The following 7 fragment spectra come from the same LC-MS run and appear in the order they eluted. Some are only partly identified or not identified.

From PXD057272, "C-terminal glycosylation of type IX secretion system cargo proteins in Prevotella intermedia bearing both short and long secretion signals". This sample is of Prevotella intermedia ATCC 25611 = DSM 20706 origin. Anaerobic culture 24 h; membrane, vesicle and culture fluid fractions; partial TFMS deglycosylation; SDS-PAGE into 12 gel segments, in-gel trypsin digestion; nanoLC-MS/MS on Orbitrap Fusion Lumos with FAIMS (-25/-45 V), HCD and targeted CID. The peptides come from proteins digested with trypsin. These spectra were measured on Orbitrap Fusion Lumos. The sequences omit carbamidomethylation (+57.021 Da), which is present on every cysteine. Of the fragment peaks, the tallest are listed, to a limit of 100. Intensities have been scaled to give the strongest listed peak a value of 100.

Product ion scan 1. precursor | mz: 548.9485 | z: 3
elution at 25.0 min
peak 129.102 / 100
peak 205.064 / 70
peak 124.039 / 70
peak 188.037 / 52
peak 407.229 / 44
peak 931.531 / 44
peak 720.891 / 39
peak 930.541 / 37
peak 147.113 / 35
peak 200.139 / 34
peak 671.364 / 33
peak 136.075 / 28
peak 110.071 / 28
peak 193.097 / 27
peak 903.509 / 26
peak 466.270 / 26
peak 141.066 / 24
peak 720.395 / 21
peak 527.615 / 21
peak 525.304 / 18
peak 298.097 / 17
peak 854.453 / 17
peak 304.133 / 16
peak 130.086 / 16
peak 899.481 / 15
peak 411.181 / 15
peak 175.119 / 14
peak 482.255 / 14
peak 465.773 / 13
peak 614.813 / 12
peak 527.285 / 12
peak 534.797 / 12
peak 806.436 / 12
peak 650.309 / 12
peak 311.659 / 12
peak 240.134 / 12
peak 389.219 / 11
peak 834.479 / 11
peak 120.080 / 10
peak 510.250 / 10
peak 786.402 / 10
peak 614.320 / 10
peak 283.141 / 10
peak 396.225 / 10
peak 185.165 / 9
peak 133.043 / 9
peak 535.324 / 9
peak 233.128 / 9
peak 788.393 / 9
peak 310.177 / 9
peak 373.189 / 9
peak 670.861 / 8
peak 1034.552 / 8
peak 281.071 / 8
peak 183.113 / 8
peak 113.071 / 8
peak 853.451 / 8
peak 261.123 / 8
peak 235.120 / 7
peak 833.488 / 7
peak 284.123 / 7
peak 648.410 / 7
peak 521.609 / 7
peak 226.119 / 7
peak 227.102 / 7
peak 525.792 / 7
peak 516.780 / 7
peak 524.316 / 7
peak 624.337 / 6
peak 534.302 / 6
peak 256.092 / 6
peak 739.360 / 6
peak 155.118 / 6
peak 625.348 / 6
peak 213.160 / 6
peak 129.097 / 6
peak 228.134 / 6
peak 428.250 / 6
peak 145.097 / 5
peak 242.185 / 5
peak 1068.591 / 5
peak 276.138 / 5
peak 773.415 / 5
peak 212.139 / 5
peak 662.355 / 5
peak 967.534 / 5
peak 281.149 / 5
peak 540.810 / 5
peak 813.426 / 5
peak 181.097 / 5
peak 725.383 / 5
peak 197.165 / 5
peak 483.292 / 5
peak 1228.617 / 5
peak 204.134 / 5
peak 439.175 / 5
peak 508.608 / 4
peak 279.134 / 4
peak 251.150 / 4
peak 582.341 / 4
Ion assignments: 129.10: y1-H2O, 205.06: b2, 407.23: y3, 931.53: y8, 720.89: y12^2+, 147.11: y1, 671.36: y11^2+, 136.08: imm Y, 110.07: imm H, 466.27: y8^2+, 141.07: b2-CH4SO, 527.62: precursor-CH4SO^3+, 525.30: int PGQ[Deamidated]IK, 304.13: b3, 130.09: y1-NH3, 411.18: int LCH, 614.81: y10^2+, 534.80: y9^2+, 650.31: b6-CH4SO, 240.13: b3-CH4SO, 389.22: y3-H2O, 834.48: y7, 510.25: int VLCH, 133.04: imm C(cam), 535.32: y4, 310.18: y2, 373.19: int VLC, 284.12: int PGQ[Deamidated], 648.41: y5, 428.25: int GQ[Deamidated]IK, 1068.59: y9, 276.14: a3, 1228.62: y10
Possible peptides:
1) GM[Oxidation]VLCHPGQ[Deamidated]IKPYK (fairly confident, 85%)

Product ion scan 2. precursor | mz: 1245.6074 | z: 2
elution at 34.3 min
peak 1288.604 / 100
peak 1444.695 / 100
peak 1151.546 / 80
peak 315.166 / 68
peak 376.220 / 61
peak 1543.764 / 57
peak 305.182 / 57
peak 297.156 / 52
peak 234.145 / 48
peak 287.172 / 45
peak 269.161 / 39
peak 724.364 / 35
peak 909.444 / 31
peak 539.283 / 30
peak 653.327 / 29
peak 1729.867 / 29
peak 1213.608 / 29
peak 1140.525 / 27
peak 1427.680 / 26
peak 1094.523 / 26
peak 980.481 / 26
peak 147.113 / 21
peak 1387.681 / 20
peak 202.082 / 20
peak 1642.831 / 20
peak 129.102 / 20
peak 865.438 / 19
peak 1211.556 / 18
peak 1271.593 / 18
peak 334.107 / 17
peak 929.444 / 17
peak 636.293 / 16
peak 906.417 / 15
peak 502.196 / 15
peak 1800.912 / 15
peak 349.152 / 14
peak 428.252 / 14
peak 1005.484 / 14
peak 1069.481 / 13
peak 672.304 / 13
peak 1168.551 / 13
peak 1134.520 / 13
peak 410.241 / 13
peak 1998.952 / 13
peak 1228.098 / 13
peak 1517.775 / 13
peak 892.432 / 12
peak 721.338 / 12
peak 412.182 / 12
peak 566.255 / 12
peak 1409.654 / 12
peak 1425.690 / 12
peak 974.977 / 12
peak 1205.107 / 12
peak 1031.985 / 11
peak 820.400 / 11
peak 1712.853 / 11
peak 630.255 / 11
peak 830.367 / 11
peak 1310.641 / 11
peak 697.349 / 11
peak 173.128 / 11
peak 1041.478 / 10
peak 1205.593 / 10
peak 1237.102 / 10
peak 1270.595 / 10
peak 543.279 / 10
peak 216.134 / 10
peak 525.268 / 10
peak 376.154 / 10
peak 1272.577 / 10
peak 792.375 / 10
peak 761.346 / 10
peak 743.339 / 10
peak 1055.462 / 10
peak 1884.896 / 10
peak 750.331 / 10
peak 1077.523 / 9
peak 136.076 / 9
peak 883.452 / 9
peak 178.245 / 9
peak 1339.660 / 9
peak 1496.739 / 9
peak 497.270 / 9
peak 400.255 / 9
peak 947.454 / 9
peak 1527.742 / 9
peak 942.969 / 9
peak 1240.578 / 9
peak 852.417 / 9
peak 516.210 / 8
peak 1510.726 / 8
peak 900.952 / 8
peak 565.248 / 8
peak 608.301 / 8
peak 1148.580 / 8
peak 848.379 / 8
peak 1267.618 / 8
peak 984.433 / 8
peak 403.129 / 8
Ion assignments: 1288.60: y13, 1444.70: y15, 1151.55: y12, 315.17: b4, 376.22: y4, 1543.76: y16, 305.18: y3, 297.16: b4-H2O, 234.15: y2, 287.17: y3-H2O, 724.36: y7, 909.44: y9, 539.28: y5, 653.33: y6, 1729.87: y18, 1213.61: precursor-CH4SO^2+, 1427.68: y15-NH3, 1094.52: y11, 980.48: y10, 147.11: y1, 1387.68: y14, 202.08: b3, 1642.83: y17, 129.10: y1-H2O, 865.44: y18^2+, 1271.59: y13-NH3, 334.11: int N[Deamidated]M[Oxidation]A, 929.44: b10-H2O, 636.29: y6-NH3, 1800.91: y19, 349.15: int ANY, 428.25: b5, 672.30: b7-H2O, 1134.52: y12-NH3, 410.24: b5-H2O, 1517.78: b17-CH4SO, 1031.99: y21^2+, 1712.85: y18-NH3, 830.37: b9-H2O, 697.35: b8-CH4SO, 1237.10: precursor-NH3^2+, 1270.60: y13-H2O, 543.28: b6, 216.13: y2-H2O, 525.27: b6-H2O, 376.15: int IN[Deamidated]M[Oxidation], 761.35: b8, 743.34: b8-H2O, 136.08: imm Y, 883.45: b10-CH4SO, 1339.66: b14, 400.26: a5, 947.45: b10, 852.42: y8, 1510.73: b16, 900.95: y19^2+, 848.38: b9
Possible peptides:
1) GGSIIN[Deamidated]M[Oxidation]ASVVGVHGNAGQANYAASK (confident, 99%)

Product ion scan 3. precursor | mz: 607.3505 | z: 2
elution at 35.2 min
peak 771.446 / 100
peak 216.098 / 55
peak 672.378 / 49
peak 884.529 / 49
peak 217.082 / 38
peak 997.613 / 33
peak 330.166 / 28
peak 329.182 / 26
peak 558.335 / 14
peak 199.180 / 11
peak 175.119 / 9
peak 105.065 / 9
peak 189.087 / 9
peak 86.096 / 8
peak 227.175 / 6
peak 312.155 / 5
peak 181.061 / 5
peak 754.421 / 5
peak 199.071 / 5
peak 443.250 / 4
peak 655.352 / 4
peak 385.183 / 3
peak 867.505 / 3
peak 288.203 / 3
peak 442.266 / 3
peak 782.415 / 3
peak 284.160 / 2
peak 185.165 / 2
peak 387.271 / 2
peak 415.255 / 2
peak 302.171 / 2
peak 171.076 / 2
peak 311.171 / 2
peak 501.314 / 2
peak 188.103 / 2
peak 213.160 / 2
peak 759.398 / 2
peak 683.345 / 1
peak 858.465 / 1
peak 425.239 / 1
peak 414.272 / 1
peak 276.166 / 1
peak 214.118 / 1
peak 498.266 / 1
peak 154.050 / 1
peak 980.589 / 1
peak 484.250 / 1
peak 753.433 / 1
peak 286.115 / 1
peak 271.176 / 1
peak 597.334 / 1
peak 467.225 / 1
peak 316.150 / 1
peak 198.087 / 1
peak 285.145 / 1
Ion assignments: 771.45: y7, 672.38: y6, 884.53: y8, 217.08: b2, 997.61: y9, 330.17: b3, 558.34: y5, 199.18: int LI-CO, 175.12: y1, 189.09: a2, 86.10: imm L/I, 227.18: int LI, 312.16: b3-H2O, 754.42: y7-NH3, 199.07: b2-H2O, 443.25: b4, 655.35: y6-NH3, 385.18: int VNGN, 867.51: y8-NH3, 288.20: y2, 185.17: int IV-CO, 387.27: y3, 415.26: a4, 302.17: a3, 501.31: y4, 213.16: int IV, 425.24: b4-H2O, 214.12: int VN, 980.59: y9-NH3, 286.12: int NGN, 271.18: y2-NH3
Possible peptides:
1) SQ[Deamidated]LIVNGNVIR (leaning, 80%)
2) SQLIVNGNVIR as its M+1 isotope (doubtful, 15%)

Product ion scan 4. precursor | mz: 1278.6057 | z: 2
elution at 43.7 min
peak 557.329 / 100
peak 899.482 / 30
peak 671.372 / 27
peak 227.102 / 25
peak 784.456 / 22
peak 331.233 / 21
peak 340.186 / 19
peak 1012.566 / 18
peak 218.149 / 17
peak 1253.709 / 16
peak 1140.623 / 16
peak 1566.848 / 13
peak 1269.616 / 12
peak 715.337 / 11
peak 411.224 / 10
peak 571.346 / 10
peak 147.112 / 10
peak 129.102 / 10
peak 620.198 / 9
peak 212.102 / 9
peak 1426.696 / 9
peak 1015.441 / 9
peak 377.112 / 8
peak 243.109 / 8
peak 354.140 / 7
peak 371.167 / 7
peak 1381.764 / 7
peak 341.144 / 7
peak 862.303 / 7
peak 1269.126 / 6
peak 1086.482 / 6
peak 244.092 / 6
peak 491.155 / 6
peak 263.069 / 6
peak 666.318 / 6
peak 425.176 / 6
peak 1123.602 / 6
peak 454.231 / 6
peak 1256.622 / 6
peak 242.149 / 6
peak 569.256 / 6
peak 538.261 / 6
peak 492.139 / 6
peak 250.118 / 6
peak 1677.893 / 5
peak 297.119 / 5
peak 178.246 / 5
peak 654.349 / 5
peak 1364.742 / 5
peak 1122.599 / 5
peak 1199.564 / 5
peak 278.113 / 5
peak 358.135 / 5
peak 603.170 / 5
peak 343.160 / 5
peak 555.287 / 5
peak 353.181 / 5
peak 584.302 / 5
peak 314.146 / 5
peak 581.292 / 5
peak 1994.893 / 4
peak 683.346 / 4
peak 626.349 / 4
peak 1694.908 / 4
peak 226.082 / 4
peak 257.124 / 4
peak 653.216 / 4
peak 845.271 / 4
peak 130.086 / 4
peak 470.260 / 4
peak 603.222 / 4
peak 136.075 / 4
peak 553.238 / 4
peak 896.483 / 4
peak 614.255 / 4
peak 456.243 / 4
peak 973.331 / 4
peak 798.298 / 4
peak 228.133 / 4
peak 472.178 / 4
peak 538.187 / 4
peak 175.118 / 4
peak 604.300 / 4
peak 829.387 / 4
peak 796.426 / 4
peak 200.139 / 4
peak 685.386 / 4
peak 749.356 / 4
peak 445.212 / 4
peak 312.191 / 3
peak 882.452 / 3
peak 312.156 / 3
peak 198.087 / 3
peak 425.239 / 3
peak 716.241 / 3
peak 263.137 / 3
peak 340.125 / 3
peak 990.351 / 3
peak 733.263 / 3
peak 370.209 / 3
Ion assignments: 557.33: y5, 899.48: y8, 671.37: y6, 227.10: int PE, 784.46: y7, 331.23: y3, 340.19: int PEI, 1012.57: y9, 218.15: y2, 1253.71: y11, 1140.62: y10, 1566.85: y14, 411.22: int PEIA, 147.11: y1, 129.10: y1-H2O, 620.20: b5, 212.10: int NP, 377.11: b3, 243.11: int NQ, 371.17: int NQQ, 1381.76: y12, 341.14: int NPE, 862.30: b7, 244.09: int NQ[Deamidated], 491.16: b4, 263.07: b2, 1123.60: y10-NH3, 454.23: int LNPE, 242.15: int QL, 1677.89: y15-NH3, 654.35: y6-NH3, 1364.74: y12-NH3, 358.14: int NNQ[Deamidated], 603.17: b5-NH3, 343.16: int DLN, 314.15: int QQG, 1694.91: y15, 257.12: int QQ, 845.27: b7-NH3, 130.09: y1-NH3, 470.26: int LQID, 456.24: int IDLN, 973.33: b8-NH3, 798.30: b7-CH4SO, 228.13: int LN, 472.18: int NNQ[Deamidated]N, 200.14: y2-H2O, 882.45: y8-NH3, 990.35: b8, 370.21: int QQL
Possible peptides:
1) M[Oxidation]DNNQ[Deamidated]NQQGQQLQIDLNPEIAK (tentative, 50%)
2) M[Oxidation]DNN[Deamidated]QNQQGQQLQIDLNPEIAK (tentative, 45%)

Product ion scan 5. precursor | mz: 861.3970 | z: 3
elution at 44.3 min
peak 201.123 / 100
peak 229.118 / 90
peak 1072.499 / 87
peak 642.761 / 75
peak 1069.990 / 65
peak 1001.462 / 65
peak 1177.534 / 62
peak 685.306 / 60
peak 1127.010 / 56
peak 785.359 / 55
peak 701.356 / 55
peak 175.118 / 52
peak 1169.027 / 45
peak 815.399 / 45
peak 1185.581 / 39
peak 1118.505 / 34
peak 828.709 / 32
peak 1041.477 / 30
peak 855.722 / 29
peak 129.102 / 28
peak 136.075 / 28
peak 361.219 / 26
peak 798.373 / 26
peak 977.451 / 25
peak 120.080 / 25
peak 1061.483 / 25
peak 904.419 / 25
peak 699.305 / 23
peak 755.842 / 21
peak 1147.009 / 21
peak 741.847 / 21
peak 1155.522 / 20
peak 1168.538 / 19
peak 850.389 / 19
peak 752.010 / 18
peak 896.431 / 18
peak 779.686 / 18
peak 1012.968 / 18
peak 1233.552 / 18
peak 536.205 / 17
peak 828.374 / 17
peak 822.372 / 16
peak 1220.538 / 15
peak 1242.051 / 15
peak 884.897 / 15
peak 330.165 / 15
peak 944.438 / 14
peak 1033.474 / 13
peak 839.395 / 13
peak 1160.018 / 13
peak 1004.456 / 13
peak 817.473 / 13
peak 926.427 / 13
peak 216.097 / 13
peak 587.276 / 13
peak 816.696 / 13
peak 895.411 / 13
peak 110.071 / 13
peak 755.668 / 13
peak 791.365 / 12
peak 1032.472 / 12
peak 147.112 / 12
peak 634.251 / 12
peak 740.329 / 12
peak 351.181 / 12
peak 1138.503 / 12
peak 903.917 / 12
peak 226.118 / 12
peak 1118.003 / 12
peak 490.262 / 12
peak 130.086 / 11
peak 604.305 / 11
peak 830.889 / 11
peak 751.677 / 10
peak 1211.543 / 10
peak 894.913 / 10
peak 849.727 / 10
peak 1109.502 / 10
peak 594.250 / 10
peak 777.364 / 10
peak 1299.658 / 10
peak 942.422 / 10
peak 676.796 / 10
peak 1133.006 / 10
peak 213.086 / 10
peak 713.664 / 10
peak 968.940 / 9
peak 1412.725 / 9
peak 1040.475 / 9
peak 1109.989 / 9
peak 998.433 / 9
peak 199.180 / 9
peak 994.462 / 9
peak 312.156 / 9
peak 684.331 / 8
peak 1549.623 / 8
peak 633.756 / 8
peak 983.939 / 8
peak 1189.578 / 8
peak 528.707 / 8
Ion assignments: nothing assigned
Possible peptides: unassigned

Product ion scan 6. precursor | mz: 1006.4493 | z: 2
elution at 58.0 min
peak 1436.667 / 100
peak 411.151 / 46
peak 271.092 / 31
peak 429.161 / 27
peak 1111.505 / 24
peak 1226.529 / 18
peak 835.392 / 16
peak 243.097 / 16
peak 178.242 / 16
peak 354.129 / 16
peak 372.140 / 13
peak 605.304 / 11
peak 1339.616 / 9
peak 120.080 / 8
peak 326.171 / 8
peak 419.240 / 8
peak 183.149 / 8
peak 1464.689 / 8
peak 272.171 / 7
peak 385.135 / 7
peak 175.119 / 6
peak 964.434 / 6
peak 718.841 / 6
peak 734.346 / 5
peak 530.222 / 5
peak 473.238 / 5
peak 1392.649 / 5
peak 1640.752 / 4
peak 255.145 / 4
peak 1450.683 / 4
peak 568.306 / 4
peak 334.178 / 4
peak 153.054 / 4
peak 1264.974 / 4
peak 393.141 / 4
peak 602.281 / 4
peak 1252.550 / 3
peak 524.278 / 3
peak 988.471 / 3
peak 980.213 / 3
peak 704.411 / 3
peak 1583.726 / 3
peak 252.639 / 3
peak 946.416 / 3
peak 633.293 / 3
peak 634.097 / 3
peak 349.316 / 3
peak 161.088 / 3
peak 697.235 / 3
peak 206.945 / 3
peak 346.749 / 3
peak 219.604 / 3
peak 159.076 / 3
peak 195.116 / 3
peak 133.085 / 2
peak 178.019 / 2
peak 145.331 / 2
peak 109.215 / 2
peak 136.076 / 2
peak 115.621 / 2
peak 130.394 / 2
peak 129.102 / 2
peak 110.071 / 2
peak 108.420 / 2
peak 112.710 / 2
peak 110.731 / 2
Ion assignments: 1436.67: y12, 411.15: b4-H2O, 271.09: b2, 429.16: b4, 1111.51: y9, 1226.53: y10, 835.39: y7, 243.10: a2, 354.13: b3-H2O, 372.14: b3, 605.30: y5, 1339.62: y11, 120.08: imm F, 326.17: int PLD, 419.24: y3, 272.17: y2, 175.12: y1, 964.43: y8, 718.84: y12^2+, 734.35: y6, 473.24: int FPLD, 1640.75: y14, 255.15: y2-NH3, 602.28: int PLDFE, 1583.73: y13, 159.08: int TG
Possible peptides:
1) [Delta:H(2)C(2)]-DETGFPLDFETEGEFPR (fairly confident, 90%)

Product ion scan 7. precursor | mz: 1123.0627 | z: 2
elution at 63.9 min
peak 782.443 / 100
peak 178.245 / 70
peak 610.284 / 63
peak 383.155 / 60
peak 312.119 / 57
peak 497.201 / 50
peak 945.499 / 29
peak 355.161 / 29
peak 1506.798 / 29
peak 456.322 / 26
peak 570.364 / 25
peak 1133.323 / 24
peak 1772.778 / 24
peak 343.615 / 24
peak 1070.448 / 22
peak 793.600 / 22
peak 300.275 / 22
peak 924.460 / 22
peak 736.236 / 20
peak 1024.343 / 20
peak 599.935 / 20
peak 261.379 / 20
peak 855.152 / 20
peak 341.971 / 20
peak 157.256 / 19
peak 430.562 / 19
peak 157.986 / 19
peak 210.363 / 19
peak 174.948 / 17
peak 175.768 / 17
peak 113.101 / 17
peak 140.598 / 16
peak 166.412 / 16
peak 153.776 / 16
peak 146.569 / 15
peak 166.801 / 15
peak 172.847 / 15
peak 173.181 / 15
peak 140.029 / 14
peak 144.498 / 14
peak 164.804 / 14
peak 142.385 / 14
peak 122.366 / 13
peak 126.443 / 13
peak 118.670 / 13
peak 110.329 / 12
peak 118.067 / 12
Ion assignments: 782.44: y7, 610.28: b6, 383.16: b4, 312.12: b3, 497.20: b5, 945.50: y8, 355.16: a4, 1506.80: y13, 456.32: y4, 570.36: y5, 1772.78: b16-NH3
Possible peptides:
1) VN[Ammonia-loss]DANIEPVFFAYPDNPVLK (tentative, 40%)